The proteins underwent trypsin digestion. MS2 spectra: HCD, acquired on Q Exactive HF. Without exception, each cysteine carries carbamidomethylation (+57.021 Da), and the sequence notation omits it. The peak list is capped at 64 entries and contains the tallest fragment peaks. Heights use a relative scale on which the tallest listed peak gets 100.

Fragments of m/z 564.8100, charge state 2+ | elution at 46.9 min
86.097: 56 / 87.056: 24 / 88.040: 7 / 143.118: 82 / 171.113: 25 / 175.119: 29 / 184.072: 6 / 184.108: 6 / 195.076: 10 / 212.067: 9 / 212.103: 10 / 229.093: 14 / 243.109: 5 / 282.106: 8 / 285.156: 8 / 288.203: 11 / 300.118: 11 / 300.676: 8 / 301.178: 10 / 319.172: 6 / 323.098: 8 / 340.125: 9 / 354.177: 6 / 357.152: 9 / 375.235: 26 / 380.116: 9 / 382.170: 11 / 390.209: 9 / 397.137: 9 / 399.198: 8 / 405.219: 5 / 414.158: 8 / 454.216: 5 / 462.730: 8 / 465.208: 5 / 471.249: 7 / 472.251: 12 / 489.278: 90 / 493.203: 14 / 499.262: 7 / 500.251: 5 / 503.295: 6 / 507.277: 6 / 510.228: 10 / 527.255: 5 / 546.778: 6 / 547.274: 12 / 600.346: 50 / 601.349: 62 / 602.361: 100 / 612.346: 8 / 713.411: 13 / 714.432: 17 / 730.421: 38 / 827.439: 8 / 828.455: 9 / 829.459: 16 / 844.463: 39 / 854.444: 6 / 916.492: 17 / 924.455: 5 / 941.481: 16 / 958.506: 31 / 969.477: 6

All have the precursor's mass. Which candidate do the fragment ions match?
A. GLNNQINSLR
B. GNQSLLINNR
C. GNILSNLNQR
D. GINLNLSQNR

A

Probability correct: 99%
Labelled peaks: immonium L/I (86.10); immonium N (87.06); a2 (143.12); b2 (171.11); y1 (175.12); NN internal (229.09); NQ internal (243.11); b3 (285.16); y2 (288.20); NNQ internal (357.15); y3 (375.24); b4-NH3 (382.17); b4 (399.20); y4-NH3 (472.25); y4 (489.28); a5 (499.26); b5-NH3 (510.23); b5 (527.26); y5 (602.36); y6 (730.42); y7-NH3 (827.44); y7 (844.46); y8-NH3 (941.48); y8 (958.51)